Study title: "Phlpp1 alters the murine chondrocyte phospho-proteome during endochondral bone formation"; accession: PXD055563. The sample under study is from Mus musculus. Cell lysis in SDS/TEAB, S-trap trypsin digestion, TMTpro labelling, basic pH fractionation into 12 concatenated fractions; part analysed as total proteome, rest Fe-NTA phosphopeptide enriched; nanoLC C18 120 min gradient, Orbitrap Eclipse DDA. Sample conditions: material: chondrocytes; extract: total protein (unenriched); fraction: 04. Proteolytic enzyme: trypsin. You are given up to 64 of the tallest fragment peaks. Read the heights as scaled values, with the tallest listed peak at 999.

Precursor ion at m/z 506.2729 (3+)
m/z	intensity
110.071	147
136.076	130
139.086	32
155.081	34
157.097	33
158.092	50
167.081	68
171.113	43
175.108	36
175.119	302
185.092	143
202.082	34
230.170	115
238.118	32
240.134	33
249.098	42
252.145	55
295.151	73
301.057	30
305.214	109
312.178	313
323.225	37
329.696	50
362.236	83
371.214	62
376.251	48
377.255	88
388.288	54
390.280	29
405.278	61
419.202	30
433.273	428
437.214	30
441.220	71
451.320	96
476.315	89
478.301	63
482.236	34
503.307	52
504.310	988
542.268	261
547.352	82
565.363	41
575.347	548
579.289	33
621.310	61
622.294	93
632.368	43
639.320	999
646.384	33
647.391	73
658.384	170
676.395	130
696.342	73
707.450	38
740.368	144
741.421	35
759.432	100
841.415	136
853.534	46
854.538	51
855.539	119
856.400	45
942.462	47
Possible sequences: {"(+304.21)-GAAATTTPTEHR": "99%"}
Mods: a TMTpro tag on the N-terminus | Elemental formula: C57[13C]7H106N18[15N]2O22 | Calculated monoisotopic mass: 1515.7966 Da | Error: +0.2 ppm | Backbone bonds with an ion: 11 of 11 | Protein: Serine/threonine-protein kinase WNK1 (Wnk1, P83741) | Residues: 65-76 | Organism: Mus musculus | Measured neutral mass: 1515.797 Da | Order not fixed by the main ion series: none
Identified fragments: 175.119 [y(1)]; 312.178 [y(2)]; 441.220 [y(3)]; 542.268 [y(4)]; 639.320 [y(5)]; 740.368 [y(6)]; 841.415 [y(7)]; 942.462 [y(8)]; 362.236 [b(1)]; 433.273 [b(2)]; 504.310 [b(3)]; 575.347 [b(4)]; 676.395 [b(5)]; 158.092 [y(1)-NH3]; 295.151 [y(2)-NH3]; 621.310 [y(5)-H2O]; 622.294 [y(5)-NH3]; 658.384 [b(5)-H2O]; 759.432 [b(6)-H2O]; 405.278 [a(2)]; 476.315 [a(3)]; 547.352 [a(4)]; 110.071 [Imm-H]; 305.214 [tag ion]